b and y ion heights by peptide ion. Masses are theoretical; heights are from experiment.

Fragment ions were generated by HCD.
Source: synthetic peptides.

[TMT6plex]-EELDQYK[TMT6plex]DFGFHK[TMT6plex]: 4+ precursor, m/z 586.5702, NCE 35
740.390[100%] (b8(2+)), 257.171[73%] (y2(2+)), 376.276[67%] (y1), 432.750[52%] (y5(2+)), 513.335[48%] (y2), 842.435[44%] (b10(2+)), 716.366[40%] (b4), 915.969[22%] (b11(2+))
488.255[21%] (b2), 359.213[20%] (b1), 601.339[15%] (b3), 844.425[15%] (b5), 330.705[14%] (y3(2+)), 668.893[12%] (y7(2+)), 813.924[11%] (b9(2+)), 682.877[10%] (b7(2+))
660.403[9%] (y3), 750.424[7%] (y8(2+)), 979.520[6%] (y6), 543.305[5%] (y9(3+)), 864.493[5%] (y5), 1007.488[4%] (b6), 871.967[3%] (y10(2+)), 490.264[2%] (y6(2+))
500.619[2%] (y8(3+)), 656.668[2%] (b12(3+)), 662.356[2%] (y12(3+)), 928.509[1%] (y11(2+)), 984.499[1%] (b12(2+))

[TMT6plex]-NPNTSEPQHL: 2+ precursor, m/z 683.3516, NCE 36
269.161[100%] (y2), 872.431[76%] (b6), 344.213[53%] (b1), 1097.542[33%] (b8), 494.272[26%] (y4), 743.389[20%] (b5), 656.357[16%] (b4), 555.309[11%] (b3)
617.804[8%] (b9(2+)), 969.484[7%] (b7), 1022.490[4%] (y9), 441.266[3%] (b2), 397.219[2%] (y3), 811.394[2%] (y7), 710.347[1%] (y6)

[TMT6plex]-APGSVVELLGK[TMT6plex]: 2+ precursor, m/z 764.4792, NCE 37
301.207[100%] (b1), 1227.751[63%] (y10), 433.297[51%] (y2), 546.381[34%] (y3), 659.465[29%] (y4), 788.508[26%] (y5), 869.493[23%] (b7), 887.576[23%] (y6)
376.276[17%] (y1), 542.314[16%] (b4), 641.382[16%] (b5), 982.577[16%] (b8), 740.450[12%] (b6), 1095.661[10%] (b9), 614.379[9%] (y10(2+)), 986.645[6%] (y7)
1073.677[6%] (y8), 455.282[5%] (b3), 1130.698[5%] (y9), 398.260[3%] (b2), 1152.683[3%] (b10)

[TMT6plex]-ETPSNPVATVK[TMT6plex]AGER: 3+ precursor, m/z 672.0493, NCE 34
758.388[100%] (b5), 460.260[61%] (b2), 359.213[48%] (b1), 175.119[44%] (y1), 1060.631[41%] (y8), 644.345[26%] (b4), 1256.752[26%] (y10), 628.880[24%] (y10(2+))
989.594[17%] (y7), 777.944[16%] (y13(2+)), 920.514[13%] (b14(2+)), 789.478[10%] (y5), 828.468[10%] (y14(2+)), 888.546[10%] (y6), 1159.700[10%] (y9), 432.220[7%] (y4)
729.417[7%] (y12(2+)), 954.509[6%] (b7), 361.183[5%] (y3), 495.301[5%] (y7(2+)), 530.819[5%] (y8(2+)), 791.964[4%] (b11(2+)), 1025.547[4%] (b8), 1457.827[4%] (y12)
444.777[3%] (y6(2+)), 685.901[3%] (y11(2+)), 827.482[3%] (b12(2+)), 855.441[3%] (b6), 1370.795[3%] (y11), 1554.880[3%] (y13)

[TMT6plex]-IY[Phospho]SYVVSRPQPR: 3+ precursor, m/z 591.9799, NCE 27
420.246[100%] (y7(2+)), 497.283[96%] (y4), 836.379[78%] (b4), 935.448[59%] (b5), 639.328[54%] (b8(2+)), 751.884[51%] (b10(2+)), 175.119[47%] (y1), 370.712[47%] (y6(2+))
469.780[30%] (y8(2+)), 673.316[22%] (b3), 716.343[21%] (y11(2+)), 272.172[19%] (y2), 800.410[18%] (b11(2+)), 327.196[17%] (y5(2+)), 343.254[17%] (b1)

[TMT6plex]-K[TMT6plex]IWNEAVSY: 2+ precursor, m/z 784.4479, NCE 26
650.395[100%] (b7(2+)), 600.861[68%] (b6(2+)), 693.911[43%] (b8(2+)), 565.342[25%] (b5(2+)), 1200.714[8%] (b6), 269.113[7%] (y2), 1129.677[5%] (b5), 1299.782[5%] (b7)
500.821[4%] (b4(2+)), 700.512[3%] (b2), 1000.634[3%] (b4), 182.081[2%] (y1), 587.428[2%] (b1), 886.591[2%] (b3), 368.182[1%] (y3)

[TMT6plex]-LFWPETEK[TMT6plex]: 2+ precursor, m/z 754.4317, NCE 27
832.461[100%] (y5), 676.402[79%] (b3), 490.323[60%] (b2), 343.254[58%] (b1), 376.276[23%] (y1), 1018.541[23%] (y6), 1165.609[18%] (y7), 606.366[16%] (y3)
505.318[7%] (y2), 902.497[7%] (b5), 735.409[6%] (y4), 1132.588[6%] (b7), 416.734[5%] (y5(2+)), 509.774[3%] (y6(2+)), 1003.545[2%] (b6)

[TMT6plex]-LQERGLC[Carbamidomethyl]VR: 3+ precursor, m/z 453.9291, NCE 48
175.119[100%] (y1), 343.254[61%] (b1), 604.324[29%] (y5), 434.218[28%] (y3), 471.313[24%] (b2), 407.243[21%] (b5(2+)), 378.732[20%] (b4(2+)), 274.187[19%] (y2)
600.355[10%] (b3), 463.785[8%] (b6(2+)), 547.302[8%] (y4), 380.716[7%] (y6(2+)), 509.267[4%] (y8(2+)), 445.237[2%] (y7(2+)), 543.800[2%] (b7(2+))

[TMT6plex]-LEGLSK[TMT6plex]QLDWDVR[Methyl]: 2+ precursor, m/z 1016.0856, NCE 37
288.203[100%] (y2), 589.309[24%] (y4), 189.135[20%] (y1), 872.488[16%] (b11(2+)), 1442.862[15%] (b9), 1743.968[15%] (b11), 721.935[10%] (b9(2+)), 472.297[9%] (b2)
343.254[8%] (b1), 642.402[5%] (b4), 1086.692[5%] (b6), 780.441[4%] (y11(2+)), 1559.874[4%] (y11), 529.318[3%] (b3), 1214.751[3%] (b7), 1327.835[3%] (b8)
1389.769[3%] (y9), 1688.917[3%] (y12), 403.230[2%] (y3), 704.336[2%] (y5), 729.434[2%] (b5), 922.022[2%] (b12(2+))

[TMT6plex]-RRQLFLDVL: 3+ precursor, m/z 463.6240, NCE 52
132.102[100%] (y1), 335.719[52%] (b3(2+)), 271.690[45%] (b2(2+)), 392.261[43%] (b4(2+)), 386.271[27%] (b1), 465.795[27%] (b5(2+)), 522.337[10%] (b6(2+)), 542.372[10%] (b2)
193.639[5%] (b1(2+)), 231.170[5%] (y2), 579.851[5%] (b7(2+)), 670.431[5%] (b3), 783.515[5%] (b4), 930.583[5%] (b5)

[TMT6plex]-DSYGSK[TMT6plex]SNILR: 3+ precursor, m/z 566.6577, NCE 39
649.343[100%] (b8(2+)), 175.119[70%] (y1), 677.388[43%] (y10(2+)), 705.885[31%] (b9(2+)), 762.427[23%] (b10(2+)), 345.197[22%] (b1), 548.806[19%] (b6(2+)), 592.322[19%] (b7(2+))
432.229[14%] (b2), 552.340[10%] (y8(2+)), 595.292[10%] (b3), 633.872[9%] (y9(2+)), 288.203[6%] (y2), 602.362[6%] (y5), 652.314[6%] (b4), 401.287[4%] (y3)
515.330[4%] (y4), 523.830[4%] (y7(2+)), 739.346[4%] (b5), 480.314[3%] (y6(2+)), 1103.673[1%] (y8)

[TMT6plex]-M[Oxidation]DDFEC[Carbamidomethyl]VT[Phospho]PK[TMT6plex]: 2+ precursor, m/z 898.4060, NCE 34
473.328[100%] (y2), 376.276[12%] (y1), 607.260[6%] (b3), 883.370[3%] (b5), 377.206[2%] (b1), 492.233[2%] (b2), 1043.401[2%] (b6), 754.328[1%] (b4)
1142.470[1%] (b7)

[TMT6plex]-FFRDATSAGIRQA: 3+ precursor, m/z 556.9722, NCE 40
591.809[100%] (b9(2+)), 702.389[49%] (y7), 544.320[48%] (y5), 398.221[45%] (b4(2+)), 615.357[30%] (y6), 803.437[28%] (y8), 648.351[26%] (b10(2+)), 524.307[21%] (b2)
377.239[20%] (b1), 874.474[19%] (y9), 563.298[18%] (b8(2+)), 527.780[17%] (b7(2+)), 340.708[15%] (b3(2+)), 989.501[14%] (y10), 1182.610[12%] (b9), 374.215[9%] (y3)
484.264[7%] (b6(2+)), 218.114[6%] (y2), 646.839[5%] (y12(2+)), 433.740[4%] (b5(2+))

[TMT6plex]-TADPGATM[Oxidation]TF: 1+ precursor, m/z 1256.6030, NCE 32
517.282[100%] (b3), 742.393[10%] (b6), 740.328[8%] (y7), 843.441[8%] (b7), 402.255[6%] (b2), 331.218[5%] (b1), 671.356[5%] (b5), 614.335[2%] (b4)
990.476[1%] (b8)